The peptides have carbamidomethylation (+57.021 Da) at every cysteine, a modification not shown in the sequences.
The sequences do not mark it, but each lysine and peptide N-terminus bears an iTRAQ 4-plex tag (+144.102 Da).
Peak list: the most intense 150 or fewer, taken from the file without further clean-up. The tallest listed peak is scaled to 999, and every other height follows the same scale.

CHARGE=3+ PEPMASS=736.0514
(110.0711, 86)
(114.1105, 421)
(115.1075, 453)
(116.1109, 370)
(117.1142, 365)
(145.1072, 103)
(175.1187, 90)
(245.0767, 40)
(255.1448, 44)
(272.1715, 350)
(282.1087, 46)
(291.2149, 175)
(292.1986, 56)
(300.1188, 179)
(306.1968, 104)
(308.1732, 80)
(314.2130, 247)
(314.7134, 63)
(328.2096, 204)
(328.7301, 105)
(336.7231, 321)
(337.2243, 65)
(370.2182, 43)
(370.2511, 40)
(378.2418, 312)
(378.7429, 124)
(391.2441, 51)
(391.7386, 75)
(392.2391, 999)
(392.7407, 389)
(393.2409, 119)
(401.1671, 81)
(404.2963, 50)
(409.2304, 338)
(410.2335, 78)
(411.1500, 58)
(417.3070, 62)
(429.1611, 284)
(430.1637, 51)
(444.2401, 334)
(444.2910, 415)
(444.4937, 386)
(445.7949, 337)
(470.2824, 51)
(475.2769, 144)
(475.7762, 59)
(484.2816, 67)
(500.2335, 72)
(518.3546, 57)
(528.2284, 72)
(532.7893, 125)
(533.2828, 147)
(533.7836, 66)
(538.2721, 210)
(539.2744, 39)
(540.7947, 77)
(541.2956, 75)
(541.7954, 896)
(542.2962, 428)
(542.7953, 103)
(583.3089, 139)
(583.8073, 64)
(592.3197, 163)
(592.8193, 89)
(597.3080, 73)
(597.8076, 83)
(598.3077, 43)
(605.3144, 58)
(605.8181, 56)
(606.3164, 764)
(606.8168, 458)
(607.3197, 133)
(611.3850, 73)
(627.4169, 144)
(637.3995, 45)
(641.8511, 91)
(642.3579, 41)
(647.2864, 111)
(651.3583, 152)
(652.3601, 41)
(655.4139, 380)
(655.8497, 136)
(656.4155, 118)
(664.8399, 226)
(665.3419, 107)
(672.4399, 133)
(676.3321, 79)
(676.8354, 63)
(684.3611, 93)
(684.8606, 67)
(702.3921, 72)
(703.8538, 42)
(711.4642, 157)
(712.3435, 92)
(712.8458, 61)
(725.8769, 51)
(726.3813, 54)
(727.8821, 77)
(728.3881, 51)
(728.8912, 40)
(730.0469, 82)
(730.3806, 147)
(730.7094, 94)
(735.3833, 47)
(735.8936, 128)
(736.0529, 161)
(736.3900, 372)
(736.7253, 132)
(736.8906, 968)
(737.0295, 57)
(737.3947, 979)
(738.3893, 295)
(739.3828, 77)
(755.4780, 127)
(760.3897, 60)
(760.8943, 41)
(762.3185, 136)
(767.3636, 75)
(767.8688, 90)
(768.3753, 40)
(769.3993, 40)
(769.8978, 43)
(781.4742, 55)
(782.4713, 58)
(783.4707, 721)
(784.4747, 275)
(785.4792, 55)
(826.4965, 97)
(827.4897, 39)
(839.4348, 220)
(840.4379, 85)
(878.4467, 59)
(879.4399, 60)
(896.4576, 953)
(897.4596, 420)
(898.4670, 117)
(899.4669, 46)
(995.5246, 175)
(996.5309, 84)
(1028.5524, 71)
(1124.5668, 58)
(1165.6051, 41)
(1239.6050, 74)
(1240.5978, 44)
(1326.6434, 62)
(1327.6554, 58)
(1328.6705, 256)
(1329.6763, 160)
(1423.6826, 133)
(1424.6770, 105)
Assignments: 392.2391 [b4(2+)]; 896.4576 [y8]; 541.7954 [b7(2+)]; 606.3164 [b8(2+)]; 783.4707 [b4]; 606.8168 [b8(2+) 13C]; 115.1075 [reporter ion]; 542.2962 [b7(2+) 13C]; 114.1105 [reporter ion]; 897.4596 [y8 13C]; 392.7407 [b4(2+) 13C]; 655.4139 [b3]; 736.3900 [parent(3+) 13C]; 116.1109 [reporter ion]; 117.1142 [reporter ion]; 272.1715 [y2]; 409.2304 [y3]; 429.1611 [internal-PSDE]; 784.4747 [b4 13C]; 839.4348 [y7]; 538.2721 [y4]; 328.2096 [b3(2+)]; 300.1188 [internal-PSD]; 995.5246 [y9]; 736.0529 [parent(3+)]; 651.3583 [y5]; 533.2828 [b7-NH3(2+)]; 730.3806 [parent-NH3(3+)]; 627.4169 [a3]; 475.2769 [b6-H2O(2+)]; 655.8497 [b9(2+)]; 1423.6826 [y13]; 607.3197 [b8(2+) 13C2]; 736.7253 [parent(3+) 13C2]; 755.4780 [a4]; 532.7893 [b7-H2O(2+)]; 393.2409 [b4(2+) 13C2]; 656.4155 [b3 13C]; 898.4670 [y8 13C2]; 1424.6770 [y13 13C]; 542.7953 [b7(2+) 13C2]; 145.1072 [cleaved tag]; 730.7094 [parent-NH3(3+) 13C]; 684.3611 [b10(2+)]; 712.3435 [y13(2+)]; 767.8688 [y14-H2O(2+) 13C]; 175.1187 [y1]; 110.0711 [immonium H]; 840.4379 [y7 13C]; 996.5309 [y9 13C]; 597.8076 [b8-NH3(2+)]; 730.0469 [parent-H2O(3+)]; 401.1671 [internal-DEVG]; 410.2335 [y3 13C]; 767.3636 [y14-H2O(2+)]; 1239.6050 [y11]; 597.3080 [b8-H2O(2+)]; 528.2284 [internal-PSDEV]; 484.2816 [b6(2+)]; 684.8606 [b10(2+) 13C]; 533.7836 [b7-NH3(2+) 13C]; 417.3070 [b1]; 712.8458 [y13(2+) 13C]; 879.4399 [y8-H2O 13C]; 475.7762 [b6-H2O(2+) 13C]; 878.4467 [y8-H2O]; 1124.5668 [y10]; 518.3546 [b2]; 785.4792 [b4 13C2]; 726.3813 [b11-H2O(2+) 13C]; 430.1637 [internal-PSDE 13C]; 725.8769 [b11-H2O(2+)]; 899.4669 [y8 13C3]; 282.1087 [internal-PSD-H2O]; 637.3995 [b3-H2O]; 255.1448 [y2-NH3]; 1240.5978 [y11 13C]; 598.3077 [b8-NH3(2+) 13C]; 769.8978 [b12-H2O(2+) 13C]; 652.3601 [y5 13C]; 769.3993 [b12-H2O(2+)]; 768.3753 [y14-H2O(2+) 13C2]; 245.0767 [internal-DE]; 539.2744 [y4 13C]
Best match: KTHQPSDEVGTSIEHPR (99%)
Modified residues: only the fixed ones | Calculated monoisotopic mass: 2205.1382 Da | Error: -2.6 ppm | Cleavages seen: 14 of 16 | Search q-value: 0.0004 | From protein: Ribonucleases P/MRP protein subunit POP1 (POP1, Q99575) | Protein's organism: Homo sapiens | Neutral mass: 2205.132 Da | Stretches of unproven order: P5-S6, T11-S12

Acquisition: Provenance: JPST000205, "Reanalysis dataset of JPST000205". The sample originates from Homo sapiens. Recorded for this sample: strain: HCT116; material: cells; health: colorectal cancer; itraq mix: metastatic clone (116, 117) vs non-metastatic parent clone (114, 115). For digestion, trypsin was used. Instrument of acquisition: LTQ Orbitrap Velos.